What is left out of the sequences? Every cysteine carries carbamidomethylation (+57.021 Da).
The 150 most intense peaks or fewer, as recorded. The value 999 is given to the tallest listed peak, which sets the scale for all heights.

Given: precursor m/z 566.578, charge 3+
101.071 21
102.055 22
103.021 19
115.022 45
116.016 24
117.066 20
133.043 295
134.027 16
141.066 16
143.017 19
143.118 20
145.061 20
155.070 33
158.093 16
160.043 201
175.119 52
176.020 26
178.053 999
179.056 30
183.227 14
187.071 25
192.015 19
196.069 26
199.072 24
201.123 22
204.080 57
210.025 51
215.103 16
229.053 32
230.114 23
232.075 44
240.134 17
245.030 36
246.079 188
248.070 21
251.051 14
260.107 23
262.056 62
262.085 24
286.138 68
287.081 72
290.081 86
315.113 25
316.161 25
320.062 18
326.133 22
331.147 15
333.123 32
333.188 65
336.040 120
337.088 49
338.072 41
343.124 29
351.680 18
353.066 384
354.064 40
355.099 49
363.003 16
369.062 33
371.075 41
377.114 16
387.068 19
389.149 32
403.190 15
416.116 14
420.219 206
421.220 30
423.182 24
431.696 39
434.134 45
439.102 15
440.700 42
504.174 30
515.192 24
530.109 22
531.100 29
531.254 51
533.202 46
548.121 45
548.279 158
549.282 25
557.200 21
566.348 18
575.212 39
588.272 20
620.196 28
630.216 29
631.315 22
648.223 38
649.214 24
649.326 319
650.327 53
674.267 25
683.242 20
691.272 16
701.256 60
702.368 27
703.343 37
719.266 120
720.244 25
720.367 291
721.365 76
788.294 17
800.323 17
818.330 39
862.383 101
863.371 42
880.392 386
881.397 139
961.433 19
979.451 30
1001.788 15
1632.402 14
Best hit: GSCEVDAVCATQSGTR [almost certain]
PTMs: only the fixed ones; Share of listed intensity explained: 47%; Bond coverage: 12 of 15; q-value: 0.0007; Precursor neutral mass: 1696.712 Da; Termini: one end was not made by the enzyme
Interpreted peaks:
101.071 imm(Q)
102.055 imm(E)
117.066 a2
133.043 imm(C(cam))
145.061 b2
158.093 y1-NH3
175.119 y1
286.138 int VDA
287.081 b3-H2O
315.113 int CAT-H2O
316.161 y3-NH3
333.123 int CAT
333.188 y3
351.680 y7-H2O^2
377.114 int SCE
389.149 int CEV
403.190 y4-NH3
420.219 y4
421.220 y4 M+1
431.696 y8-H2O^2
434.134 b4
440.700 y8^2
504.174 int CEVD
515.192 b5-H2O
531.254 y5-NH3
533.202 b5
548.279 y5
549.282 y5 M+1
630.216 b6-H2O
631.315 y6-H2O
648.223 b6
649.326 y6
650.327 y6 M+1
691.272 a7
701.256 b7-H2O
703.343 y7-NH3
719.266 b7
720.367 y7
721.365 y7 M+1
800.323 b8-H2O
818.330 b8
862.383 y8-H2O
863.371 y8-NH3
880.392 y8
881.397 y8 M+1

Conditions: Enzyme: trypsin. The instrument was Q Exactive, and the fragmentation method was HCD.